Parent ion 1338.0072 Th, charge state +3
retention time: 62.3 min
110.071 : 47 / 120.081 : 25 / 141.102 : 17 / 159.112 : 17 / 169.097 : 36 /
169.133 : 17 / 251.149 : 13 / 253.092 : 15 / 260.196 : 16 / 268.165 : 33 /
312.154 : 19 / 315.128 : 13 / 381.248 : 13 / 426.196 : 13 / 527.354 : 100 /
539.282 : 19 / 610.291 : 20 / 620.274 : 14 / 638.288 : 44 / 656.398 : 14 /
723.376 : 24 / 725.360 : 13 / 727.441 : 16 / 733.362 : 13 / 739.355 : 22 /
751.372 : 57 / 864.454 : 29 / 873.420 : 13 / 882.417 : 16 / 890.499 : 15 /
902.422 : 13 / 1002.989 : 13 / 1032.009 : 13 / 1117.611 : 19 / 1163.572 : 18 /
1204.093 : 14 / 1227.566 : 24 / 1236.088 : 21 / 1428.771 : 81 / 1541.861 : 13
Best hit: SVAGADHIITM(+15.99)DLHASQIQGFFDIPVDNLYAEPAVLK, 90%
PTMs: oxidation on M11
Chemical formula: C181H279N45O56S
Matched intensity: 91%
Marked peaks: 110.071 = Imm-H | 120.081 = Imm-F | 159.112 = a2+ | 169.097 = b2-H2O+ | 251.149 = internal-HI | 253.092 = internal-DH | 260.196 = y2+ | 268.165 = internal-PAV | 312.154 = internal-PVD | 315.128 = internal-AGAD | 381.248 = internal-PAVL | 426.196 = internal-PVDN | 527.354 = y5+ | 539.282 = internal-PVDNL | 610.291 = a7+ | 620.274 = b7-H2O+ | 638.288 = b7+ | 656.398 = y6+ | 723.376 = a8+ | 727.441 = y7+ | 733.362 = b8-H2O+ | 739.355 = b14++ | 751.372 = b8+ | 864.454 = b9+ | 873.420 = b17-H2O++ | 882.417 = b17++ | 890.499 = y8+ | 1002.989 = b19++ | 1117.611 = y10+ | 1163.572 = b12-CH4SO+ | 1227.566 = b12+ | 1236.088 = b23++ | 1428.771 = y13+ | 1541.861 = y14+

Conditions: The sample was prepared from Homo sapiens. Fragmentation method: HCD.